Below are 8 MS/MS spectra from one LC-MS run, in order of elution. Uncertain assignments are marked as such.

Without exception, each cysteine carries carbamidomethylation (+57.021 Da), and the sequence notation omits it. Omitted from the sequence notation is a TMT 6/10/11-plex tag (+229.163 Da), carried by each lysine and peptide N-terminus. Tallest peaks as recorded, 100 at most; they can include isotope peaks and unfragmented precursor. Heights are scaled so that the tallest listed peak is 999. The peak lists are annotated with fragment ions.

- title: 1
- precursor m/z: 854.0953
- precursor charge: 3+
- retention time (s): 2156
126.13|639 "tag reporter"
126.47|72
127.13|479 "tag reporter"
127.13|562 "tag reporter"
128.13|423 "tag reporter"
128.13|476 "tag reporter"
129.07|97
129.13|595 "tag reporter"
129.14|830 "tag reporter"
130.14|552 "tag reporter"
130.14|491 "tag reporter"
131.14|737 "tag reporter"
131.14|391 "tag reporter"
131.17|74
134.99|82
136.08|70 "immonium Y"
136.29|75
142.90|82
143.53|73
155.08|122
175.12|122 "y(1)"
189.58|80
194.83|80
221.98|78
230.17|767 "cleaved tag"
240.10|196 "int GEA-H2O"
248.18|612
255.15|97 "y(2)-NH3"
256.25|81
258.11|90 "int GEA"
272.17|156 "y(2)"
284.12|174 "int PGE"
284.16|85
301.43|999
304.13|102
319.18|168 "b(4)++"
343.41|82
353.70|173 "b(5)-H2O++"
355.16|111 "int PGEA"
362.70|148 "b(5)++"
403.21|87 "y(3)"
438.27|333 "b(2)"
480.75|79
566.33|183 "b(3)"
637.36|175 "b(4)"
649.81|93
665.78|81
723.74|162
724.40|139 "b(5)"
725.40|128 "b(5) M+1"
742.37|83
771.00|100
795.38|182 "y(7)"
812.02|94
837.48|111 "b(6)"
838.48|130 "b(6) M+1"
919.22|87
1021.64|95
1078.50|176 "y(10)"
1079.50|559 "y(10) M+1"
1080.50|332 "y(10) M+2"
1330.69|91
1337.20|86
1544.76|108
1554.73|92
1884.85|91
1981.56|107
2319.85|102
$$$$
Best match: HAQASLTSAQQQPGEAYSAMPR with an M+2 precursor (0.90)
PTMs: only the fixed ones; Intensity explained: 71%; Bonds covered: 10 of 21; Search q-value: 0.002; From protein: Angiomotin (Amot, Q8VHG2); Protein's organism: Mus musculus; Precursor neutral mass: 2559.264 Da (M+2 peak)

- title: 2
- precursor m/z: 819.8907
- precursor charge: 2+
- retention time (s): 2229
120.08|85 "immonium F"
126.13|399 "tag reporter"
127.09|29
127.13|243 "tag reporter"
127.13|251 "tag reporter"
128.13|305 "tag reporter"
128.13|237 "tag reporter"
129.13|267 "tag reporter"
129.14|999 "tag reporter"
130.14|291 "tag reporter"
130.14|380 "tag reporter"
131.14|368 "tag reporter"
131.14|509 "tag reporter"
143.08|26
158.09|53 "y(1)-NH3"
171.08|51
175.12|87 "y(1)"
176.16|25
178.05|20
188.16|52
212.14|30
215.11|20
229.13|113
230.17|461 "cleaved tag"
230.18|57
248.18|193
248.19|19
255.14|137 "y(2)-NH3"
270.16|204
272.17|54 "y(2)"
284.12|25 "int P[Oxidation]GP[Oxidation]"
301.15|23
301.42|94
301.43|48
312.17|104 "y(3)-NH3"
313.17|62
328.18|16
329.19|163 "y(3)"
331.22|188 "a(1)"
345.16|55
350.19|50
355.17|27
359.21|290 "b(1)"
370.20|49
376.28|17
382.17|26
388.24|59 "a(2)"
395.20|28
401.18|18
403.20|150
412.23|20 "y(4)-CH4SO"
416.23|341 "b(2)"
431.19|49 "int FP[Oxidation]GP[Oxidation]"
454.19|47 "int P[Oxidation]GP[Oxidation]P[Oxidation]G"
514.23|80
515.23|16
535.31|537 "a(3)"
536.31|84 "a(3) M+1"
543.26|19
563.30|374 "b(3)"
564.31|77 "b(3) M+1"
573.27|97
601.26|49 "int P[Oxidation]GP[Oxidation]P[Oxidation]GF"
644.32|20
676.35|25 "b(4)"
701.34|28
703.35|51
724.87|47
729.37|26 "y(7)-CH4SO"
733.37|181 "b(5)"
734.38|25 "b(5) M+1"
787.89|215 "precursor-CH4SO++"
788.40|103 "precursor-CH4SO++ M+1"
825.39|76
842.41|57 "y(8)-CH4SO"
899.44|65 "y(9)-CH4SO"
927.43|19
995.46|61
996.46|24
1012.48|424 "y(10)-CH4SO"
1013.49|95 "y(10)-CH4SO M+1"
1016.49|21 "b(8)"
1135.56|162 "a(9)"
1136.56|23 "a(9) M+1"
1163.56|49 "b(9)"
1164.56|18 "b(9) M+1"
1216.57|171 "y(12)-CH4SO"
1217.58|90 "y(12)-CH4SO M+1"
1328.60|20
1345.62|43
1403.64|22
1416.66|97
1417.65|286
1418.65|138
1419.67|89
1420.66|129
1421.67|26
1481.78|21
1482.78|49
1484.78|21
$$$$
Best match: EGFP[Oxidation]GP[Oxidation]P[Oxidation]GFM[Oxidation]GPR (0.75)
Precursor neutral mass: 1637.767 Da

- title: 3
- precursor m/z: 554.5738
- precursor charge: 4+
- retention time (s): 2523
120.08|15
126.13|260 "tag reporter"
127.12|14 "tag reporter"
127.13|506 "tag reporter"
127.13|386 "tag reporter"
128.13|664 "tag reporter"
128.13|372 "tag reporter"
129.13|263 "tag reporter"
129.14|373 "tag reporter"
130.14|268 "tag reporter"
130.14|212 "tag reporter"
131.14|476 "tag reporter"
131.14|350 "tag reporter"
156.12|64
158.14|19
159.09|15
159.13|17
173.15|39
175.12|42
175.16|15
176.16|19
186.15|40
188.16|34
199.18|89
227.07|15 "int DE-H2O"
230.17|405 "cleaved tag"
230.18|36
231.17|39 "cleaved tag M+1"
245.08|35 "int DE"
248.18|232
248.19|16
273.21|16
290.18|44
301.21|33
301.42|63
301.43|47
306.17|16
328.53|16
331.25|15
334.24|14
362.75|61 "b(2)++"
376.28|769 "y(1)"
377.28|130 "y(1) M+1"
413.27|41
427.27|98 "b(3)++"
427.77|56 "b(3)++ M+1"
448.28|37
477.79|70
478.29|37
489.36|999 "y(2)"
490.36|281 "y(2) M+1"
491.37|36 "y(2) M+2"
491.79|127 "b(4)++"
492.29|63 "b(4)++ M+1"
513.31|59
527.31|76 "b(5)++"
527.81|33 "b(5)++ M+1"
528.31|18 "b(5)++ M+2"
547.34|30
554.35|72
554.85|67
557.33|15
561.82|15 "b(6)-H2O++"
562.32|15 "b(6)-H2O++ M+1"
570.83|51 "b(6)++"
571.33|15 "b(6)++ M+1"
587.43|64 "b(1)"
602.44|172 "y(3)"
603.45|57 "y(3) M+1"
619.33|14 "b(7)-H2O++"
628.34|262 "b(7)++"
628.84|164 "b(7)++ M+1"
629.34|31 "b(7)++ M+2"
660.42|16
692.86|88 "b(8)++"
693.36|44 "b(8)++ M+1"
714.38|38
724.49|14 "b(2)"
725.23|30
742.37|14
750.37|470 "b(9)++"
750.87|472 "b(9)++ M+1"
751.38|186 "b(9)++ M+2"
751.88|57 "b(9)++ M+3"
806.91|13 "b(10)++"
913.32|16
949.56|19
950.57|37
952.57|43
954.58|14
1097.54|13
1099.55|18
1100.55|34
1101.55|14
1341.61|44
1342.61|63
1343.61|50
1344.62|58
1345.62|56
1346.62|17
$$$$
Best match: KHEEASDEDLILK with an M+1 precursor (0.99)
PTMs: only the fixed ones; Intensity explained: 83%; Bonds covered: 12 of 12; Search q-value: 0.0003; From protein: Coiled-coil domain containing 170 (Ccdc170, D3YXL0); Protein's organism: Mus musculus; Precursor neutral mass: 2214.266 Da (M+1 peak)

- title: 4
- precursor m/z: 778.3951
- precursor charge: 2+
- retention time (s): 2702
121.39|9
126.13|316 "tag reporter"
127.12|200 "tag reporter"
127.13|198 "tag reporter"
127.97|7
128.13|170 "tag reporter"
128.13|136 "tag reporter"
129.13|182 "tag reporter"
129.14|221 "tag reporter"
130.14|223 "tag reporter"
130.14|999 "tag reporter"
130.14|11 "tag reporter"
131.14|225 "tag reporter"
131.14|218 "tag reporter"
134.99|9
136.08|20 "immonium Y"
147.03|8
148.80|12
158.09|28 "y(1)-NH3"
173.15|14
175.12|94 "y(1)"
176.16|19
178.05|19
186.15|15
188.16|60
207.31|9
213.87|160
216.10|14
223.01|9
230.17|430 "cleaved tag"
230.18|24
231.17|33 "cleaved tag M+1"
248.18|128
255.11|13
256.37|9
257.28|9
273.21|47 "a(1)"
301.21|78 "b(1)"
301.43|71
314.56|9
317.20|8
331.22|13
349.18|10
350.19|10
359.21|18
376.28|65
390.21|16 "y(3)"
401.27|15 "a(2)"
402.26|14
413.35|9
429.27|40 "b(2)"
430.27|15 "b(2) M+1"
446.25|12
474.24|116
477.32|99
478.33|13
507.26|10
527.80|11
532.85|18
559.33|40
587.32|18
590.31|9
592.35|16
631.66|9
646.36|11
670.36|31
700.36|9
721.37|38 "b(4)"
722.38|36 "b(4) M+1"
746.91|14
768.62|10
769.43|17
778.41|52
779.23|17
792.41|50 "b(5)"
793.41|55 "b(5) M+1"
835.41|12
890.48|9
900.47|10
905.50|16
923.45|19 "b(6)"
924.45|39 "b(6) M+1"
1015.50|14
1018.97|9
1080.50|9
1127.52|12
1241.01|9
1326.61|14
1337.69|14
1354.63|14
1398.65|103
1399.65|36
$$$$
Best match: AQYEAMLETNR with an M+1 precursor (0.99)
PTMs: only the fixed ones; Intensity explained: 72%; Bonds covered: 7 of 10; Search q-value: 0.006; Precursor neutral mass: 1554.776 Da (M+1 peak)

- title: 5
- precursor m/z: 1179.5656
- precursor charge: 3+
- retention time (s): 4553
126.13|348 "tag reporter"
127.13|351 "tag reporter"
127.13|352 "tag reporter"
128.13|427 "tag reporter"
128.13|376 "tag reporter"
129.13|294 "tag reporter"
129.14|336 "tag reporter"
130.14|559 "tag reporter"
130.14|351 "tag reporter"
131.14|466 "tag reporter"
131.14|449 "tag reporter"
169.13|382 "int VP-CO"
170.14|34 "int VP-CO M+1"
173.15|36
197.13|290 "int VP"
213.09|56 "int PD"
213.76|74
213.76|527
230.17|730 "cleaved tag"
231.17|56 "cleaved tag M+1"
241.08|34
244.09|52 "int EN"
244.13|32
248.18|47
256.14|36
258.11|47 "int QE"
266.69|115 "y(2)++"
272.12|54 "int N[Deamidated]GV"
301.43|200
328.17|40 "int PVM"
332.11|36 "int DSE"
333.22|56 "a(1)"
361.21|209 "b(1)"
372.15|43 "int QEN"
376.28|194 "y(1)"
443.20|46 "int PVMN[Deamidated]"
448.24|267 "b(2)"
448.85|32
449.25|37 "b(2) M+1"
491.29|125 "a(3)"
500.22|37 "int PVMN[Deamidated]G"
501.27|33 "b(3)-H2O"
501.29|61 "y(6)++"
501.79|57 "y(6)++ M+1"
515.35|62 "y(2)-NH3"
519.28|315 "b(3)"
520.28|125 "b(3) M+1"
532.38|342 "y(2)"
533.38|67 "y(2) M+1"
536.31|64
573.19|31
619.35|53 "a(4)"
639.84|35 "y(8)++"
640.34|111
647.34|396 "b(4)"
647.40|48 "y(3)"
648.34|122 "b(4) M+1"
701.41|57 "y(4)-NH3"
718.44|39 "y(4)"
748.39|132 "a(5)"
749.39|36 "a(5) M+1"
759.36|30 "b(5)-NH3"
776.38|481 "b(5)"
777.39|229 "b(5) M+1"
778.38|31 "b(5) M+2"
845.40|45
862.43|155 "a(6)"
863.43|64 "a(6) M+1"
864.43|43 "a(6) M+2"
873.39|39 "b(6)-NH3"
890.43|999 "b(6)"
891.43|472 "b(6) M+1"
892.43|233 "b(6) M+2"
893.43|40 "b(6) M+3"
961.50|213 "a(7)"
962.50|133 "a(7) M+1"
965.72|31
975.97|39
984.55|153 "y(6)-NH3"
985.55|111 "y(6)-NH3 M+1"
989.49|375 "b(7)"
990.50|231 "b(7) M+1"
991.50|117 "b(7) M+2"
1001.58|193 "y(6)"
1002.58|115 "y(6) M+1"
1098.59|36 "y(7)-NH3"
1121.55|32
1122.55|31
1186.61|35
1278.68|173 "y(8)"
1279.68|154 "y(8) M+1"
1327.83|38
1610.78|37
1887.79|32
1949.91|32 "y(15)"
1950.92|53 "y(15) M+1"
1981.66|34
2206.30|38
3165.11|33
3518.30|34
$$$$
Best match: MSAQENVPVMN[Deamidated]GVAGPDSEDYNPWADRK (0.55)
Precursor neutral mass: 3535.675 Da

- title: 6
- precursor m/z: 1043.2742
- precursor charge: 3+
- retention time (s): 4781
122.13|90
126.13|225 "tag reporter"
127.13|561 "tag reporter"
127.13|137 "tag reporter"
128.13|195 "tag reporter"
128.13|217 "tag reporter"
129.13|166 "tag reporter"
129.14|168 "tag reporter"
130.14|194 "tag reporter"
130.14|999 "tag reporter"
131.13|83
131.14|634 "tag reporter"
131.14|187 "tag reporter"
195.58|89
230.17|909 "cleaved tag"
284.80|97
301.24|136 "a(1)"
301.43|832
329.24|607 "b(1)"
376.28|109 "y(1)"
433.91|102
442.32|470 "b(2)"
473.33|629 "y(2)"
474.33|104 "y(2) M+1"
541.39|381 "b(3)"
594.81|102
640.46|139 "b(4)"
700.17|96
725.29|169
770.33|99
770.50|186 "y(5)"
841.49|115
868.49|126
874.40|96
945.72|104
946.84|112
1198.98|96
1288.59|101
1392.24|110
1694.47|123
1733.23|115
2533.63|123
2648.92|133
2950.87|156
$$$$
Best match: VIVVGNPANTNCLTASKSAPSIPK with an M+2 precursor (0.85)
PTMs: only the fixed ones; Intensity explained: 69%; Bonds covered: 7 of 23; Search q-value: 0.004; From protein: Malate dehydrogenase, cytoplasmic (Mdh1, P14152); Protein's organism: Mus musculus; Precursor neutral mass: 3126.801 Da (M+2 peak)

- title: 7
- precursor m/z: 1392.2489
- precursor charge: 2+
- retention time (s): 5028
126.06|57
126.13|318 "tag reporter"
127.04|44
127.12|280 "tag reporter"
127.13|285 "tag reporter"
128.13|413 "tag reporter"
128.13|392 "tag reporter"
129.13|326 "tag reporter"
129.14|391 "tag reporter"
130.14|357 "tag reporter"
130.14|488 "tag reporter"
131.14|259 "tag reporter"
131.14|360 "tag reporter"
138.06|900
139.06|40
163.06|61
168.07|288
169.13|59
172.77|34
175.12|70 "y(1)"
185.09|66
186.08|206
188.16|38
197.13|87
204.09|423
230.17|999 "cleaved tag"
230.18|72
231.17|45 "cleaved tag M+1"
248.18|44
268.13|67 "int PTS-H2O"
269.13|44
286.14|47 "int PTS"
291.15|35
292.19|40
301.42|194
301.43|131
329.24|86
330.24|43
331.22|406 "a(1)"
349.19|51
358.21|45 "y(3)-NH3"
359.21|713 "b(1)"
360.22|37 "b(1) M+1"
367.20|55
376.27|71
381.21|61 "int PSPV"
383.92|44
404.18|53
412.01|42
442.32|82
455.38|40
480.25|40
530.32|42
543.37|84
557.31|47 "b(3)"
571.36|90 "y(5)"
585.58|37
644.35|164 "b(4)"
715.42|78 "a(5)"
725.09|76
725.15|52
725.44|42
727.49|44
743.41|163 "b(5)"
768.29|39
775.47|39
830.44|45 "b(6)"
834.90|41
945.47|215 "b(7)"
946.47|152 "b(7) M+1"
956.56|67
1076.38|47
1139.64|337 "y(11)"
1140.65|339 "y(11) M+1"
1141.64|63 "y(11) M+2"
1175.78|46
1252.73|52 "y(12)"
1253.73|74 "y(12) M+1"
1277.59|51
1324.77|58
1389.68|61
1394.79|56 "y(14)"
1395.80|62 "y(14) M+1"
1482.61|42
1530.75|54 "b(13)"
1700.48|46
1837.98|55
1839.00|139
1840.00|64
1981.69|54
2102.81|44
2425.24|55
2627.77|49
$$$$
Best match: EPTSVSDSENIAAIPSPVTSPVLSR with an M+1 precursor (0.85); alternatively EPTSVSDSEN[Deamidated]IAAIPSPVTSPVLSR (0.05)
A deamidated peptide is hard to tell from a heavier isotope of the unmodified one.
PTMs: only the fixed ones; Intensity explained: 63%; Bonds covered: 11 of 24; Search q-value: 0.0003; From protein: Phospholipase DDHD1 (Ddhd1, Q80YA3); Protein's organism: Mus musculus; Precursor neutral mass: 2782.483 Da (M+1 peak)

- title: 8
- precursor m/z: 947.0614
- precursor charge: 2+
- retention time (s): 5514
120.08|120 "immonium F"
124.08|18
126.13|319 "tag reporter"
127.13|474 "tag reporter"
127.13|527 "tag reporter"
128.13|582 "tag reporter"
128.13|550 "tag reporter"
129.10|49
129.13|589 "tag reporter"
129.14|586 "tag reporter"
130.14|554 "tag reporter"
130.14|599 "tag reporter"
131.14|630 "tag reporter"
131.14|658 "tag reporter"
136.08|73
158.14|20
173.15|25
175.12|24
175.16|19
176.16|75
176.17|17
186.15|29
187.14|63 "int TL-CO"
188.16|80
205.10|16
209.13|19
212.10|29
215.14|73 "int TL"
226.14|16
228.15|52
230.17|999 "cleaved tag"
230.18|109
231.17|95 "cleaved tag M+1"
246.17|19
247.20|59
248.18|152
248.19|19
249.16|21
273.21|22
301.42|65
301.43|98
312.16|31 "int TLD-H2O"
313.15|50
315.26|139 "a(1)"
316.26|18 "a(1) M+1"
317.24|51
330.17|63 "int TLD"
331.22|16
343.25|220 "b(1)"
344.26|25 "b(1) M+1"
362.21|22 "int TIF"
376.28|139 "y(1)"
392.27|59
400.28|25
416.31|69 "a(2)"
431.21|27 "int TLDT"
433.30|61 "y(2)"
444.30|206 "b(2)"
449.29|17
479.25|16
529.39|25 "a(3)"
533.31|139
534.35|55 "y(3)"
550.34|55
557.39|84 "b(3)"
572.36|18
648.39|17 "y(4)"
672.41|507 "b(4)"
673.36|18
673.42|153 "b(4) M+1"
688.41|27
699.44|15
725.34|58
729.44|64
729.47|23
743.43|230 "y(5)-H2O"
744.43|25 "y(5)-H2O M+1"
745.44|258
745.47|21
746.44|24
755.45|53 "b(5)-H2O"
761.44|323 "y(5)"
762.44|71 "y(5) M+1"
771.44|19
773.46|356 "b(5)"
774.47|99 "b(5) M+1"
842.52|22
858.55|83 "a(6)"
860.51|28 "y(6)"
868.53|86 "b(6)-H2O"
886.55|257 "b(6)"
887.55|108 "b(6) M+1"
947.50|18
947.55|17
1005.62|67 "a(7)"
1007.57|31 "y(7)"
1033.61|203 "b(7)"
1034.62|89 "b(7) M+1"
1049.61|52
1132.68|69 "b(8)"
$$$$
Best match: LTLDTIFVP[Oxidation]NTGK (0.90)
PTMs: oxidation on P9; Intensity explained: 84%; Bonds covered: 12 of 12; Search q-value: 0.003; From protein: Non-selective voltage-gated ion channel VDAC3 (Vdac3, Q60931); Protein's organism: Mus musculus; Precursor neutral mass: 1892.108 Da

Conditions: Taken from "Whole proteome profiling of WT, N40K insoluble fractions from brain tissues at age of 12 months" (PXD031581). Sample species: Mus musculus. Experimental condition: run type: fraction series; material: hippocampus; time: 12 months of age; extract: RIPA-insoluble fraction (8 M urea, 2% SDS); tmt mix: wild type and N40K transgenic; fraction: 34. Protease for the digest: trypsin. Acquisition details: instrument Q Exactive HF, fragmentation HCD.